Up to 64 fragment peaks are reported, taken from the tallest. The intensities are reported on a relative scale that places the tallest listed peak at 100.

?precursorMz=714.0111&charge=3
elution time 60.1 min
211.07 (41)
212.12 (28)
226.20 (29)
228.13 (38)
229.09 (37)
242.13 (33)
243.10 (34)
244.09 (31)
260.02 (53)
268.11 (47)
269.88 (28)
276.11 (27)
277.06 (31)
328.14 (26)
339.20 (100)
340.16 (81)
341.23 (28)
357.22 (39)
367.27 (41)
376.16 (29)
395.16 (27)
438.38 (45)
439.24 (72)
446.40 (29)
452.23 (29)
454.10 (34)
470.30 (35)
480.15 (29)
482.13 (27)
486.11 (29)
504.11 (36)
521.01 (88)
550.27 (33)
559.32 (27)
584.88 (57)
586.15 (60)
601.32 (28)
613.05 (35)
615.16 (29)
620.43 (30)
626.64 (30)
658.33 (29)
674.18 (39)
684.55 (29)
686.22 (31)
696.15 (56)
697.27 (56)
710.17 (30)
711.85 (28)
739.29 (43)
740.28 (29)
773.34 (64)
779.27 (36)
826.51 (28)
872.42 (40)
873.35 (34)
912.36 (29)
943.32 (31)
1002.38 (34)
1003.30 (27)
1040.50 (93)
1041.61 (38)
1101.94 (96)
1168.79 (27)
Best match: MQPLVGIIMGSTSDWETM[+15.9949]K
ID confidence: firm, 99%
Modifications: oxidation on M18; Formula: C92H150N22O30S3; Matched intensity: 23%; Bond coverage: 9 of 18; Observed mass: 2139.011 Da; Residues the ladder does not order: M1-Q2, V5-I7, I8-G10, S11-T12, W15-E16, T17-K19
Matched peaks: b2 = 260.02 | y2-H2O = 276.11 | b3 = 357.22 | y3 = 395.16 | b4-H2O = 452.23 | b4 = 470.30 | b10++ = 521.01 | b12++ = 615.16 | b13++ = 658.33 | y5 = 710.17 | b7 = 739.29 | y7 = 912.36 | b10 = 1040.50 | b10 13C = 1041.61

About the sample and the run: Origin (species): Bacillus subtilis subsp. subtilis NCIB 3610 = ATCC 6051 = DSM 10. Recorded for this sample: strain: NCIB 3610; material: pellicle biofilm cells; time: 32 h. enzyme=trypsin. Fragmentation type: HCD. MS2 resolution: low (0.5 m/z tolerance).